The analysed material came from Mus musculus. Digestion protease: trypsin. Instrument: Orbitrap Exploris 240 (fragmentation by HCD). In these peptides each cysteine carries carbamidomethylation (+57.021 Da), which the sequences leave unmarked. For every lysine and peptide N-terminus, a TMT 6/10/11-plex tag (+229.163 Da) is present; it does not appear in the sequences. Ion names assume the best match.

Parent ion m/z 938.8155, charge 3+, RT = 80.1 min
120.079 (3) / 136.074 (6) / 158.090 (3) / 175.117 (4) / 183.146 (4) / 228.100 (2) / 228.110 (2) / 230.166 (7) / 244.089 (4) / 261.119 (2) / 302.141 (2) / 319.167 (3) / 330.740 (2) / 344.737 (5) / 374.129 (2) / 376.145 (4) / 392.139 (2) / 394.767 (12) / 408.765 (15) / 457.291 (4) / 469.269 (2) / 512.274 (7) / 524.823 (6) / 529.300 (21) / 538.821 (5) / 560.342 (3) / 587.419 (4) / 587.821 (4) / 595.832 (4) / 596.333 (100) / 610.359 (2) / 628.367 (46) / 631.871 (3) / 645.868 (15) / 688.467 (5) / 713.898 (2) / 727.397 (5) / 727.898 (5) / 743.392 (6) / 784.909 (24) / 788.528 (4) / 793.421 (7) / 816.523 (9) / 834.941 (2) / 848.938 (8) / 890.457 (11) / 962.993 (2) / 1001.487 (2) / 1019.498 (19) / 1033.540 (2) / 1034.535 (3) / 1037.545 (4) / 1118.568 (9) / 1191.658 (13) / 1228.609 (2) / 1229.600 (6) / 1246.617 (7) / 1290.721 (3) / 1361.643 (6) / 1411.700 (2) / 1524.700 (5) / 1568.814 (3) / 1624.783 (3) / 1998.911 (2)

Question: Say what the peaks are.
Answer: {"y1": 175.117, "y3": 319.167, "y5": 529.300, "y6": 628.367, "y7": 743.392, "y8": 890.457, "y9": 1019.498, "y10": 1118.568, "y11": 1246.617, "y12": 1361.643, "y13": 1524.700, "y17": 1998.911, "b1": 587.419, "b2": 688.467, "b2^2+": 344.737, "b3": 816.523, "b3^2+": 408.765, "b4^2+": 457.291, "b5^2+": 538.821, "b6": 1191.658, "b6^2+": 596.333, "b7": 1290.721, "b7^2+": 645.868, "b8^2+": 727.397, "b9": 1568.814, "b9^2+": 784.909, "b10^2+": 848.938, "b12^2+": 962.993, "y1-NH3": 158.090, "y3-NH3": 302.141, "y5-NH3": 512.274, "y6-H2O": 610.359, "y9-H2O": 1001.487, "y11-H2O": 1228.609, "y11-NH3": 1229.600, "b6-NH3^2+": 587.821, "a3": 788.528, "int. DQ": 244.089, "int. PY": 261.119, "int. EFD-H2O": 374.129, "int. PYD": 376.145, "int. EFD": 392.139, "imm. F": 120.079, "imm. Y": 136.074, "intact tag": 230.166, "b8^2+ isotope": 727.898}

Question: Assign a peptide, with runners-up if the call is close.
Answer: KTQPYDVYDQVEFDVPIGSR, very high

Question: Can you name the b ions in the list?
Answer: b1, b2, b3, b4, b5, b6, b7, b8, b9, b10 and b12.

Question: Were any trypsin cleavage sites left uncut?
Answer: Cleavage was missed after K1, for a total of 1.